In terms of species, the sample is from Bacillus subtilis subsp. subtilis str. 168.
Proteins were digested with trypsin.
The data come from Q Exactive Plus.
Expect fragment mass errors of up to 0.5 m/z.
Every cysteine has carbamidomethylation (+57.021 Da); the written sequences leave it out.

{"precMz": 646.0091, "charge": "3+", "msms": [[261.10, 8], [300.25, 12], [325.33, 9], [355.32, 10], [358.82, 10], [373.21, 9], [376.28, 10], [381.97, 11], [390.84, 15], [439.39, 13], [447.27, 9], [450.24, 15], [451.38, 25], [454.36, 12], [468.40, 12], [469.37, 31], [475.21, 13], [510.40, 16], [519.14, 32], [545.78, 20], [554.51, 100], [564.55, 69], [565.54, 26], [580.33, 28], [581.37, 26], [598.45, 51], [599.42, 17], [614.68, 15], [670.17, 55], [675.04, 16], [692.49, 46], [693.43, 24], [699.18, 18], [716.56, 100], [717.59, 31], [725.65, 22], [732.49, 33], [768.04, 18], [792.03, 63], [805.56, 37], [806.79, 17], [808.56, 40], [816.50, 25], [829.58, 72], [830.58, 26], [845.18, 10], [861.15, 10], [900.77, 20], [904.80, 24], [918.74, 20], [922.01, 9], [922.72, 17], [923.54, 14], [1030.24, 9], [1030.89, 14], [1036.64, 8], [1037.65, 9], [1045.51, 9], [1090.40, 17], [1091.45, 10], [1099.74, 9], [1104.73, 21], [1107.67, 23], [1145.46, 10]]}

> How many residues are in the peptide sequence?
Residue count: 17.

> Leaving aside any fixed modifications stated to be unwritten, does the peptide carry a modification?
Yes (cyclisation to pyroglutamate on the N-terminus).

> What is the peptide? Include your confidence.
(-17.03)-QNKDEPINNALAEQLKK (prob. 0.99)

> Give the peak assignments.
358.82 = y6^2 | 469.37 = b4 | 519.14 = b9^2 | 554.51 = b10^2 | 580.33 = b5-H2O | 598.45 = b5 | 599.42 = b5 iso1 | 670.17 = y12^2 | 716.56 = y6 | 717.59 = y6 iso1 | 792.03 = y14^2 | 808.56 = b7 | 829.58 = y7 | 830.58 = y7 iso1 | 900.77 = y8 | 922.72 = b8 | 1036.64 = b9 | 1107.67 = b10

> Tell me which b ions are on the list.
b4, b5, b7, b8, b9 and b10.

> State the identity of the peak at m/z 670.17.
m/z 670.17 is due to y12^2, that is, the last 12 residues (PINNALAEQLKK), charge 2+.

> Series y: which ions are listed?
y6, y7, y8, y12 and y14.